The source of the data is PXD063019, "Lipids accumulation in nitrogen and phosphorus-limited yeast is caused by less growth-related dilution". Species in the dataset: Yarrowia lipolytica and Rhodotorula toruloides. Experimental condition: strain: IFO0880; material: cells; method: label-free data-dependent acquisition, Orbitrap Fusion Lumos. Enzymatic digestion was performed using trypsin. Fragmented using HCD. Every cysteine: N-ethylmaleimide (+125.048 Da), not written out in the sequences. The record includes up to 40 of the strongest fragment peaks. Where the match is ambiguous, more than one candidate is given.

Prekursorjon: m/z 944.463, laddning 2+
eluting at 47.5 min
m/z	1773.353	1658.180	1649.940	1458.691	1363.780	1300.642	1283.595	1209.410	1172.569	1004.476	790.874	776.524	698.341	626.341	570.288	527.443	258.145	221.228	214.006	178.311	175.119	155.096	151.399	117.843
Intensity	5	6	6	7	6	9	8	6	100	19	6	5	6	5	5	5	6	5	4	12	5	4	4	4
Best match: SLGATSAQPAPSTAGGDLMR (0.90)
Theoretical neutral mass: 1886.9156 Da
Matched intensity: 67%
Bond coverage: 6 of 19
Termini: one end was not made by the enzyme
Residues the ladder does not order: S1-G3, A4-T5, S6-A7, P9-A10, P11-M19
Peaks accounted for: y(1) (175.119); b(3) (258.145); b(7)-H2O (570.288); b(8)-H2O (698.341); y(10) (1004.476); y(12) (1172.569); y(13)-NH3 (1283.595); y(13) (1300.642); y(15) (1458.691)